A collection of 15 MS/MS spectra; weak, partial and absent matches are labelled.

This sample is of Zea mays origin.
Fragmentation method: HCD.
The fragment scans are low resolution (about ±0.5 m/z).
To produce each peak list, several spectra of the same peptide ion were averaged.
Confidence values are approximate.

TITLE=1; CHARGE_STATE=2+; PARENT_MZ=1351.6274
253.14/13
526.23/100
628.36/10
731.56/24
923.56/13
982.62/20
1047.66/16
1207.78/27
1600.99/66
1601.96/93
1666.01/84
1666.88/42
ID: DGTHDPATTAAPPAGAPQPAM(+15.99)PSAETAR
Estimated confidence: 60%
Lower-ranked matches: nothing close
Peak annotations: y7 = 731.56; b5 = 526.23

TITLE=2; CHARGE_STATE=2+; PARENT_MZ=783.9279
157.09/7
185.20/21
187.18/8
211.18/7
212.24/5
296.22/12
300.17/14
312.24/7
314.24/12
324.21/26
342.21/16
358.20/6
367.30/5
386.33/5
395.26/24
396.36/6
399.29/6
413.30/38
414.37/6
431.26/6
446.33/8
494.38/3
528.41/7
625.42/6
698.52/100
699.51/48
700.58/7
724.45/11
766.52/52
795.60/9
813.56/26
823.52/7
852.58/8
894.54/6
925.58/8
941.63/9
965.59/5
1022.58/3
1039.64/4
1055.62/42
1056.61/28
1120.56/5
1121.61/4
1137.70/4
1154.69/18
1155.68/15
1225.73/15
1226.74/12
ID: EVIAVNQDPLGVQGK
Estimated confidence: 99%
Lower-ranked matches: nothing close
Modified residues: none; Molecular formula: C68H115N19O23; Monoisotopic mass: 1565.8413 Da; Stretches of unproven order: E1-I3, P9-G11, V12-K15
Peak annotations: y4 = 431.26; y7 = 698.52; y8 = 813.56; y9 = 941.63; y10 = 1055.62; y10²⁺ = 528.41; y11 = 1154.69; y12 = 1225.73; b3 = 342.21; b4 = 413.30; y2-NH3 = 187.18; y8-H2O = 795.60; y11-NH3 = 1137.70; b2-H2O = 211.18; b3-H2O = 324.21; b4-H2O = 395.26; b5-H2O = 494.38; b8-NH3 = 852.58; a3 or y3-H2O = 314.24; b4-H2O iso1 = 396.36; y7 iso1 = 699.51; y10 iso1 = 1056.61; y11 iso1 = 1155.68; y12 iso1 = 1226.74

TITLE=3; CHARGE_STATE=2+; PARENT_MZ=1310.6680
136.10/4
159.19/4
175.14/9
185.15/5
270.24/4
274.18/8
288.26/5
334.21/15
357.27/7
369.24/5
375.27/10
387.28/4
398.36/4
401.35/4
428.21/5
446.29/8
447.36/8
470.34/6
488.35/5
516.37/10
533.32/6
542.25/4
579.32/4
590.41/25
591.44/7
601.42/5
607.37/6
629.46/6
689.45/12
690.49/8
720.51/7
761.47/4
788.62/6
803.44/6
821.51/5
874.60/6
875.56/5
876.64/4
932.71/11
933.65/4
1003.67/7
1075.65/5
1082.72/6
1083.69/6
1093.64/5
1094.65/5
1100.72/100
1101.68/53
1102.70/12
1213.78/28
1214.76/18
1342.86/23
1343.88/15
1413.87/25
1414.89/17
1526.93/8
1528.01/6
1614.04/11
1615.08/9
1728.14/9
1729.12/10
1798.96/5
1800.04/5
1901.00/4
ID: DAFIC(+57.02)LTAN(+0.98)SLAELPAGSVVGSASLR
Estimated confidence: 99%
Lower-ranked matches: nothing close
Modified residues: carbamidomethylation on C5 and deamidation on N9; Molecular formula: C113H186N30O39S; Monoisotopic mass: 2619.3214 Da; Stretches of unproven order: D1-F3, A8-N9, G17-S18
Peak annotations: y1 = 175.14; y2 = 288.26; y3 = 375.27; y4 = 446.29; y5 = 533.32; y6 = 590.41; y7 = 689.45; y8 = 788.62; y10 = 932.71; y11 = 1003.67; y12 = 1100.72; y13 = 1213.78; y14 = 1342.86; y15 = 1413.87; y16 = 1526.93; y17 = 1614.04; y20 = 1901.00; b3 = 334.21; b4 = 447.36; b5 = 607.37; b6 = 720.51; b7 = 821.51; b10 = 1094.65; y2-H2O = 270.24; y3-H2O = 357.27; y5-NH3 = 516.37; y12-H2O = 1082.72; y12-NH3 = 1083.69; b7-H2O = 803.44; b8-H2O = 874.60; a2 = 159.19; a5 = 579.32; y6 iso1 = 591.44; y10 iso1 = 933.65; y12 iso1 = 1101.68; y13 iso1 = 1214.76; y14 iso1 = 1343.88; y15 iso1 = 1414.89; y16 iso1 = 1528.01; y17 iso1 = 1615.08

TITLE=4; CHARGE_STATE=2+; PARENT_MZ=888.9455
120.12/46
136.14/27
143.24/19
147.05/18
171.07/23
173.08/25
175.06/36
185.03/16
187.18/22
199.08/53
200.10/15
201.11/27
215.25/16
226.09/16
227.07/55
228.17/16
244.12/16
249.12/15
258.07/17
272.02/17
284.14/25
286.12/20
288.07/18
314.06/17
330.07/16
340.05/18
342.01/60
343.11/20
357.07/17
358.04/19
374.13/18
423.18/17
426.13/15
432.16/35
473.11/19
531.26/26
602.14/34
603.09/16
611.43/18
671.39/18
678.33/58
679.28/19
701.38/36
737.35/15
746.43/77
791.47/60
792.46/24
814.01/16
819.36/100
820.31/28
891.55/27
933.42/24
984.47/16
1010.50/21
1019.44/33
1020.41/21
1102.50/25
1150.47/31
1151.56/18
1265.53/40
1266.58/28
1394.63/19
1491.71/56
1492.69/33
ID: DGIPEDMEVLFVGSLR
Estimated confidence: 99%
Lower-ranked matches: nothing close
Modified residues: none; Molecular formula: C78H125N19O26S; Monoisotopic mass: 1775.8764 Da; Stretches of unproven order: D1-G2, E8-V9, G13-S14
Peak annotations: y1 = 175.06; y2 = 288.07; y4 = 432.16; y5 = 531.26; y6 = 678.33; y7 = 791.47; y9 = 1019.44; y10 = 1150.47; y11 = 1265.53; y12 = 1394.63; y13 = 1491.71; y13²⁺ = 746.43; b2 = 173.08; b3 = 286.12; y3-H2O = 357.07; y13-H2O²⁺ = 737.35; a3 = 258.07; imm. F = 120.12; y6 iso1 = 679.28; y7 iso1 = 792.46; y9 iso1 = 1020.41; y10 iso1 = 1151.56; y11 iso1 = 1266.58; y13 iso1 = 1492.69

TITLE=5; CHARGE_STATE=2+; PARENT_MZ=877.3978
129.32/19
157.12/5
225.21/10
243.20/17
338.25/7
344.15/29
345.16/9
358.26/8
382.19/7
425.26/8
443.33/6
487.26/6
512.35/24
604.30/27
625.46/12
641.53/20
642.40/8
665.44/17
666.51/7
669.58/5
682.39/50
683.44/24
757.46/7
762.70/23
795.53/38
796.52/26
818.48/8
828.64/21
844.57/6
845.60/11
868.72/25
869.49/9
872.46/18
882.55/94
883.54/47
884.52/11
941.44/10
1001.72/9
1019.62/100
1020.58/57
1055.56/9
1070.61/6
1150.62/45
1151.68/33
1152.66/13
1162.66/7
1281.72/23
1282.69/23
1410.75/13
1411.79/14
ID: DDIEMMHSIGLSSYR
Estimated confidence: 99%
Lower-ranked matches: nothing close
Modified residues: none; Molecular formula: C73H116N20O26S2; Monoisotopic mass: 1752.7811 Da; Stretches of unproven order: Y14-R15
Peak annotations: y2 = 338.25; y3 = 425.26; y4 = 512.35; y5 = 625.46; y6 = 682.39; y7 = 795.53; y8 = 882.55; y9 = 1019.62; y10 = 1150.62; y11 = 1281.72; y11²⁺ = 641.53; y12 = 1410.75; y13²⁺ = 762.70; b3 = 344.15; b5 = 604.30; b7 = 872.46; y1-H2O = 157.12; b8-H2O = 941.44; y6-NH3 or b12²⁺ = 665.44; parent-H2O²⁺ = 868.72; y6 iso1 = 683.44; y8 iso1 = 883.54; y9 iso1 = 1020.58; y10 iso1 = 1151.68; y11 iso1 = 1282.69; y12 iso1 = 1411.79

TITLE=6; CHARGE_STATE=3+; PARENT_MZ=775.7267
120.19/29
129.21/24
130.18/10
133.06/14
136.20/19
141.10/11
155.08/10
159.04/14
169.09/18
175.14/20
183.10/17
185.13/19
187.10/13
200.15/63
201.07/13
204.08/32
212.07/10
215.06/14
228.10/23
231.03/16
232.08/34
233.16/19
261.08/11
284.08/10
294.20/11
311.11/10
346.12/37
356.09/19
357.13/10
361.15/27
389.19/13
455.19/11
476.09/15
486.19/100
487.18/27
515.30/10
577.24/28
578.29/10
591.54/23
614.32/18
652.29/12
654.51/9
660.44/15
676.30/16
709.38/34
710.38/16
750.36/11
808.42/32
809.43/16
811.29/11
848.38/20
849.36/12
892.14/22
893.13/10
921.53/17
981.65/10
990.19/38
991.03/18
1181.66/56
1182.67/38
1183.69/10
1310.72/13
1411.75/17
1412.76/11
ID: C(+57.02)ANPVGN(+0.98)SLTEPYIVGHNLLR
Estimated confidence: 90%
Lower-ranked matches: C(+57.02)AN(+0.98)PVGNSLTEPYIVGHNLLR (10%)
The doubt is over which residue is modified.
Modified residues: carbamidomethylation on C1 and deamidation on N7; Molecular formula: C101H161N29O32S; Monoisotopic mass: 2324.1583 Da; Stretches of unproven order: C1-A2, P4-L9, P12-Y13, N18-L20
Peak annotations, taking the likeliest candidate: y1 = 175.14; y4 = 515.30; y5 = 652.29; y6 = 709.38; y7 = 808.42; y8 = 921.53; y10 = 1181.66; y10²⁺ = 591.54; y11 = 1310.72; y12 = 1411.75; y18²⁺ = 990.19; b2 = 232.08; b3 = 346.12; y18-H2O²⁺ = 981.65; b14-H2O²⁺ = 750.36; a1 = 133.06; a2 = 204.08; imm. Y = 136.20; y6 iso1 = 710.38; y7 iso1 = 809.43; y10 iso1 = 1182.67; y12 iso1 = 1412.76

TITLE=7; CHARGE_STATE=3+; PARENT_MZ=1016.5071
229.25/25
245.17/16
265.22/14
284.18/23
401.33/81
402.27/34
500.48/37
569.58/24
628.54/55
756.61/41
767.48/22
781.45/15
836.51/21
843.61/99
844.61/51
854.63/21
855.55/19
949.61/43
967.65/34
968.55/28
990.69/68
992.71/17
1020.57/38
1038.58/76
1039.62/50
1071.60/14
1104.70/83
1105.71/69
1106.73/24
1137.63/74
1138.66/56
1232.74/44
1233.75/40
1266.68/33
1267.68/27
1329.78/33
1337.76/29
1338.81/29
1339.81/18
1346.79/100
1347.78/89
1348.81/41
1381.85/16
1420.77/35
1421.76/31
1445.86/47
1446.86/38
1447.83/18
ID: EDINSAHSLAVEATYVN(+0.98)QNFSQQVLLR
Estimated confidence: 55%
Lower-ranked matches: EDINSAHSLAVEATYVNQN(+0.98)FSQQVLLR (30%); EDINSAHSLAVEATYVNQ(+0.98)NFSQQVLLR (15%)
The doubt is over which residue is modified.
Peak annotations, taking the likeliest candidate: y3 = 401.33; y4 = 500.48; y5 = 628.54; y6 = 756.61; y7 = 843.61; y8 = 990.69; y9 = 1104.70; y10 = 1232.74; y11 = 1347.78; y12 = 1446.86; b2 = 245.17; b7 = 767.48; b10 = 1038.58; b11 = 1137.63; b11²⁺ = 569.58; b12 = 1266.68; b13 = 1337.76; b8-H2O = 836.51; b10-H2O or b19-H2O²⁺ = 1020.57; y7 iso1 = 844.61; b10 iso1 = 1039.62; y9 iso1 = 1105.71; b11 iso1 = 1138.66; y10 iso1 = 1233.75; b12 iso1 = 1267.68; b13 iso1 = 1338.81; y11 iso1 = 1348.81; y12 iso1 = 1447.83

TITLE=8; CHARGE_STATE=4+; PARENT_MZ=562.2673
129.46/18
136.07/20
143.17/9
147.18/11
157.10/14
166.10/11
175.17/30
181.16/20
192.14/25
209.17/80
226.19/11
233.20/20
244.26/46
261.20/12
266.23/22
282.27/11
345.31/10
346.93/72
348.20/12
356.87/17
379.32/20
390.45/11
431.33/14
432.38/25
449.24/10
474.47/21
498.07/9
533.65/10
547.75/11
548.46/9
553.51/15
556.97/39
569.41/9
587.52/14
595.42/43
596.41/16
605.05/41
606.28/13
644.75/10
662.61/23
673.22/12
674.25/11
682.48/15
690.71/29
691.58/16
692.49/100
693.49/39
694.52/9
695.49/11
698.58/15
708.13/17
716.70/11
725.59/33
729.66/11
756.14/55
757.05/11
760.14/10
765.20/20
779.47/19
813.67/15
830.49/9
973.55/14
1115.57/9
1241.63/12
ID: AHGLSSSLHGFNDGSSPYSTPK
Estimated confidence: 99%
Lower-ranked matches: nothing close
Modified residues: none; Molecular formula: C97H144N28O34; Monoisotopic mass: 2245.0400 Da; Stretches of unproven order: A1-H2, S7-G10, G14-S15
Peak annotations: y1 = 147.18; y2 = 244.26; y3 = 345.31; y4 = 432.38; y5 = 595.42; y6 = 692.49; y6²⁺ = 346.93; y7 = 779.47; y7²⁺ = 390.45; b2 = 209.17; b3 = 266.23; b4 = 379.32; b6 = 553.51; b10²⁺ = 474.47; b11²⁺ = 547.75; b12²⁺ = 605.05; b13²⁺ = 662.61; a2 = 181.16; imm. Y = 136.07; y5 iso1 = 596.41; y6 iso1 = 693.49

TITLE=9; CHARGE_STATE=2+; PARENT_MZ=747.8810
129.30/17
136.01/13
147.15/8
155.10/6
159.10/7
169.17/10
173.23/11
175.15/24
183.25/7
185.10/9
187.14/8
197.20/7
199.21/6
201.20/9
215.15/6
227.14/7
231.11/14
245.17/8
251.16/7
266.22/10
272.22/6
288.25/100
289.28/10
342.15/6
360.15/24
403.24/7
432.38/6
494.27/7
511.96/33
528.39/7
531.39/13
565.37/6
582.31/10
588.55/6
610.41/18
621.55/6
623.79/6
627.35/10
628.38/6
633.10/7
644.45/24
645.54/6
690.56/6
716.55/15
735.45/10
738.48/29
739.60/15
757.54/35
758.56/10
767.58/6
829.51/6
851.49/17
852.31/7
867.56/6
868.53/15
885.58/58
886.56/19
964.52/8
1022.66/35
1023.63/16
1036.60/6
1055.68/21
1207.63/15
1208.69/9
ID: DDELHQLLQDIR
Estimated confidence: 99%
Lower-ranked matches: nothing close
Modified residues: none; Molecular formula: C63H103N19O23; Monoisotopic mass: 1493.7474 Da; Stretches of unproven order: none
Peak annotations: y1 = 175.15; y2 = 288.25; y3 = 403.24; y4 = 531.39; y5 = 644.45; y6 = 757.54; y7 = 885.58; y8 = 1022.66; y8²⁺ = 511.96; y10²⁺ = 633.10; y11²⁺ = 690.56; b2 = 231.11; b3 = 360.15; b5 = 610.41; b6 = 738.48; b7 = 851.49; b8 = 964.52; b10 = 1207.63; y5-NH3 = 627.35; y7-H2O = 867.56; y7-NH3 = 868.53; b3-H2O = 342.15; a5 = 582.31; y5 iso1 = 645.54; b6 iso1 = 739.60; y6 iso1 = 758.56; b7 iso1 = 852.31; y7 iso1 = 886.56; y8 iso1 = 1023.63; b10 iso1 = 1208.69

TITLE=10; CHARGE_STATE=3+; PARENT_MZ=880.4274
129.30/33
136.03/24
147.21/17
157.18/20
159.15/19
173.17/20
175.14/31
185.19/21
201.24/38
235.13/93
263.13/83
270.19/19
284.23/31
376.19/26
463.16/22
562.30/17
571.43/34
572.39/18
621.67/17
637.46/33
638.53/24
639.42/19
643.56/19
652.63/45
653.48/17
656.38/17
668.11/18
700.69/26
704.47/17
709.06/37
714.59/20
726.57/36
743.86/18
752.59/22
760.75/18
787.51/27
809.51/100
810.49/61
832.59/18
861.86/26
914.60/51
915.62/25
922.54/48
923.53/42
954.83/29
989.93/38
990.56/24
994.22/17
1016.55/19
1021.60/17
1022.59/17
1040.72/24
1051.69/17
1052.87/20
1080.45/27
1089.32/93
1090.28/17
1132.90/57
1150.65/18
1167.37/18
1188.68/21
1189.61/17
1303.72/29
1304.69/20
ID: DFLSPTAWFEQEHHPGYTIVHK
Estimated confidence: 99%
Lower-ranked matches: nothing close
Modified residues: none; Molecular formula: C124H171N31O34; Monoisotopic mass: 2638.2605 Da; Stretches of unproven order: D1-F2, F9-E12, P15-V20
Peak annotations: y1 = 147.21; y2 = 284.23; y8 = 914.60; y9 = 1051.69; y10 = 1188.68; y14²⁺ = 861.86; y15²⁺ = 954.83; y16²⁺ = 989.93; y17²⁺ = 1040.72; y18²⁺ = 1089.32; y19²⁺ = 1132.90; b2 = 263.13; b3 = 376.19; b4 = 463.16; a2 = 235.13; b12²⁺ or y18³⁺ = 726.57; imm. Y = 136.03; imm. W = 159.15; y8 iso1 = 915.62; y10 iso1 = 1189.61

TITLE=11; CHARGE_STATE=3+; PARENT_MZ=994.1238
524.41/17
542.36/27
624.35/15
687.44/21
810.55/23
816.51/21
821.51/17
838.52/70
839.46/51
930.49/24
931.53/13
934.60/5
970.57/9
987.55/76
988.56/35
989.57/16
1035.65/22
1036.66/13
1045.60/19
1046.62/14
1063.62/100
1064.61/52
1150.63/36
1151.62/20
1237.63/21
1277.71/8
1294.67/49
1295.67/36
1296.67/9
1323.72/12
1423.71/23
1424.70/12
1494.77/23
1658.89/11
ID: EQQRPAQPQPYYAEGSYGDQQQQQR
Estimated confidence: 99%
Lower-ranked matches: nothing close
Modified residues: none; Molecular formula: C126H186N40O45; Monoisotopic mass: 2979.3496 Da; Stretches of unproven order: E1-R4, P5-Q7, P8-Q9, P10-Y11, D19-Q20, Q21-R25
Peak annotations: y5 = 687.44; y7 = 930.49; y8 = 987.55; y9 = 1150.63; y10 = 1237.63; y11 = 1294.67; y12 = 1423.71; y13 = 1494.77; b4 = 542.36; b7 = 838.52; b9 = 1063.62; b11 = 1323.72; y8-NH3 = 970.57; y11-NH3 = 1277.71; b4-H2O = 524.41; b7-NH3 = 821.51; b9-H2O = 1045.60; a7 = 810.55; a9 = 1035.65; a14 = 1658.89; y7 iso1 = 931.53; y8 iso1 = 988.56; b9 iso1 = 1064.61; y9 iso1 = 1151.62; y11 iso1 = 1295.67; y12 iso1 = 1424.70

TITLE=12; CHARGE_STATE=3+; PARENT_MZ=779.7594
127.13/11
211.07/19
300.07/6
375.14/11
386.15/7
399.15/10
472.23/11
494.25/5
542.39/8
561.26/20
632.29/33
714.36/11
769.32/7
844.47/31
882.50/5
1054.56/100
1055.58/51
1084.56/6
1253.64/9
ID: AMLGVEIIDAAQAPLLVAWAER
Estimated confidence: 90%
Lower-ranked matches: nothing close
Modified residues: none; Molecular formula: C106H173N27O30S; Monoisotopic mass: 2336.2562 Da; Stretches of unproven order: A1-V5, E6-I7, I8-A11, Q12-A13, P14-L15, L16-V17, A20-R22
Peak annotations: y3 = 375.14; y4 = 561.26; y5 = 632.29; y7 = 844.47; y9 = 1054.56; y11 = 1253.64; b5 = 472.23; b7 = 714.36; b11 = 1084.56; y9 iso1 = 1055.58

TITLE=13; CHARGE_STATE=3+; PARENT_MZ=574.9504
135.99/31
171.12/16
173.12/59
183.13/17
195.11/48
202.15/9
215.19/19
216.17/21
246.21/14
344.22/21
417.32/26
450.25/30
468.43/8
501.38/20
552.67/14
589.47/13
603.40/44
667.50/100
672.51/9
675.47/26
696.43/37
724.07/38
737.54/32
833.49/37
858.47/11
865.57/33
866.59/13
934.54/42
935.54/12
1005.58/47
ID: EM(+15.99)ISAGLATHFVSSEK
Estimated confidence: 90%
Lower-ranked matches: nothing close
Modified residues: oxidation on M2; Molecular formula: C74H119N19O26S; Monoisotopic mass: 1721.8294 Da; Stretches of unproven order: E1-M2, S4-L7, F11-V12, S13-K16
Peak annotations: y4 = 450.25; y6 = 696.43; y7 = 833.49; y7²⁺ = 417.32; y8 = 934.54; y9 = 1005.58; y13²⁺ = 667.50; y14²⁺ = 724.07; y8 iso1 = 935.54

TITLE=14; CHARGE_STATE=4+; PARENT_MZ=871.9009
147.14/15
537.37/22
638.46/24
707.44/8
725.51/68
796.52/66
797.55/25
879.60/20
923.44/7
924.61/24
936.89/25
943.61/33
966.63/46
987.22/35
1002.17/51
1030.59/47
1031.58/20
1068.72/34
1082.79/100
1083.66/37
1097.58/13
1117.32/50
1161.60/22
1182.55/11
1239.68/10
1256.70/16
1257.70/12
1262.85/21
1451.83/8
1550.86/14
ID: DRELPTPDEGAGLVVHDAGAYC(+57.02)MSM(+15.99)ASTYNLK
Estimated confidence: 70%
Lower-ranked matches: DRELPTPDEGAGLVVHDAGAYC(+57.02)M(+15.99)SMASTYNLK (20%)
The doubt is over which residue is modified.
Peak annotations, taking the likeliest candidate: y1 = 147.14; y4 = 537.37; y5 = 638.46; y6 = 725.51; y7 = 796.52; y8 = 943.61; y9 = 1030.59; y10 = 1161.60; b8 = 924.61; b18²⁺ = 936.89; b21²⁺ = 1082.79; y6-H2O = 707.44; b24-H2O²⁺ = 1262.85; y7 iso1 = 797.55; y9 iso1 = 1031.58

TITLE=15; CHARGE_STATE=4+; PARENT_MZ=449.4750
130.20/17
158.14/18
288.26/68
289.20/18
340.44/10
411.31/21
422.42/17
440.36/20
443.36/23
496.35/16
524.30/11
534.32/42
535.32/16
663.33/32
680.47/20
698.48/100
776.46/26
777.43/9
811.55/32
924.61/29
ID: AHDSGHHELISHWLR
Estimated confidence: 90%
Lower-ranked matches: nothing close
Modified residues: none; Molecular formula: C79H115N27O22; Monoisotopic mass: 1793.8710 Da; Stretches of unproven order: A1-S4, H6-E8, S11-W13, L14-R15
Peak annotations: y2 = 288.26; y5 = 698.48; y6 = 811.55; y7 = 924.61; y10³⁺ = 443.36; b4 = 411.31; y1-NH3 = 158.14; y5-H2O = 680.47; a5 = 440.36